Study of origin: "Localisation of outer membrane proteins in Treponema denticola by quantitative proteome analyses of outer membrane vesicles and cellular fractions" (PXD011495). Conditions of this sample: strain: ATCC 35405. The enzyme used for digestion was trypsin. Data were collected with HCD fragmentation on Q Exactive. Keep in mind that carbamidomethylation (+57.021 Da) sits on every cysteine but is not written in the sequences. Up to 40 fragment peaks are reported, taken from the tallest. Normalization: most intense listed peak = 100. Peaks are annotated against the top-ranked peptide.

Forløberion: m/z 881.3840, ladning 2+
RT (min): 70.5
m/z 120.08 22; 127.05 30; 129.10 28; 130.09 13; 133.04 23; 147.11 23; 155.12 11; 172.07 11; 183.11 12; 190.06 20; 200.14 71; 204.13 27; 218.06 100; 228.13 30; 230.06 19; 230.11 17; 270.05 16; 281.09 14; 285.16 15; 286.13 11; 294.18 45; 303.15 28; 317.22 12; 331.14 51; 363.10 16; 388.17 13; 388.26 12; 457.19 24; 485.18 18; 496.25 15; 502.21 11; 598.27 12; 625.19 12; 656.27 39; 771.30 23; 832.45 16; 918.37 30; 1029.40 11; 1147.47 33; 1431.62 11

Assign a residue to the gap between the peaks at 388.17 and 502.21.
The two peaks differ by 114.04; this matches asparagine (N), residue mass 114.04.

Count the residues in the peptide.
15 residues.

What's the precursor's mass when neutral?
Computed: 1760.753 Da. Method: (m/z − 1.00728) × 2.

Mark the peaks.
* 147.11 = y1 +K
* 294.18 = y2 +F
* 496.25 = y4 +SD
* 656.27 = y5 +C
* 771.30 = y6 +D
* 918.37 = y7 +F
* 1147.47 = y9 +TQ
* 1431.62 = y12 +GNI
* 218.06 = b2 +CG
* 331.14 = b3 +I
* 388.17 = b4 +G
* 502.21 = b5 +N
* 129.10 = y1-H2O
* 130.09 = y1-NH3
* 1029.40 = y8-NH3
* 485.18 = b5-NH3
* 598.27 = b6-NH3
* 133.04 = a1
* 190.06 = a2
* 303.15 = a3
* 172.07 = internal-GN
* 200.14 = internal-NI-CO
* 228.13 = internal-NI
* 230.11 = internal-TQ
* 363.10 = internal-DCS
* 120.08 = imm(F)

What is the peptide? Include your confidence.
CGIGNITQFDCSDFK (prob. 0.99)

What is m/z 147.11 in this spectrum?
Identity of m/z 147.11: y1 - the last residue (K), charge 1+.

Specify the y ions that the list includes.
y1, y2, y4, y5, y6, y7, y9 and y12.

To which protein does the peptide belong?
3-oxoacyl-[acyl-carrier-protein] synthase 2 (fabF, Q73RP7), residues 31 to 45.